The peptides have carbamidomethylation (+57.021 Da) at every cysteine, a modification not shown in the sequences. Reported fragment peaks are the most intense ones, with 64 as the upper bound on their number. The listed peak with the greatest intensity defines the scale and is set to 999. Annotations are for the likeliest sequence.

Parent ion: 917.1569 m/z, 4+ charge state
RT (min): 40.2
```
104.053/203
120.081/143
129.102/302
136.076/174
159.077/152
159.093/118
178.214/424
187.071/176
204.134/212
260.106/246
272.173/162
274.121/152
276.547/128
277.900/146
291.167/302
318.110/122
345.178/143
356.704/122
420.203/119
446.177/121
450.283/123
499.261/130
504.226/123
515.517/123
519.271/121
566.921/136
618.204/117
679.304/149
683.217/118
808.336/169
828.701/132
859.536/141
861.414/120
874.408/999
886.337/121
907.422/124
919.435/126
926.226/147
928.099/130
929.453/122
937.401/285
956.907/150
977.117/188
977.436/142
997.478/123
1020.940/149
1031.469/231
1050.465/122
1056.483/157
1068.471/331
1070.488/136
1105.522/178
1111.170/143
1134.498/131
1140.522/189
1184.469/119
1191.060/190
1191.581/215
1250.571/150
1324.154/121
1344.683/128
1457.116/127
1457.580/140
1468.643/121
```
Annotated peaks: 104.05 (immonium M), 120.08 (immonium F), 129.10 (y1-H2O), 136.08 (immonium Y), 159.08 (a2), 187.07 (b2), 204.13 (y2), 291.17 (y3), 318.11 (b3), 420.20 (y4), 446.18 (b4), 519.27 (y5), 679.30 (y6), 808.34 (y7), 928.10 (y23+++), 937.40 (y8), 977.12 (y24+++), 1031.47 (y25+++), 1050.47 (y9), 1140.52 (y19++), 1191.06 (y20++), 1250.57 (y21-H2O++)
Best hit: GEMQQYFTYHTHIERSCYGNLIEECVESGK
Est. probability: 0.99
Modifications: only the fixed ones; Elemental formula: C157H233N43O53S3; Error: -1.0 ppm; Matched intensity: 36%; Measured neutral mass: 3664.598 Da; Residues the ladder does not order: G1-E2, T8-H10, H12-L21, G29-K30

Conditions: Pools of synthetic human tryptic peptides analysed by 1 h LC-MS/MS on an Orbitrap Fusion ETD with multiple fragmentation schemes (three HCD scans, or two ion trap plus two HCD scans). Recorded for this sample: run type: standard. Fragmentation | HCD. No biological sample was used; the peptides were synthesised.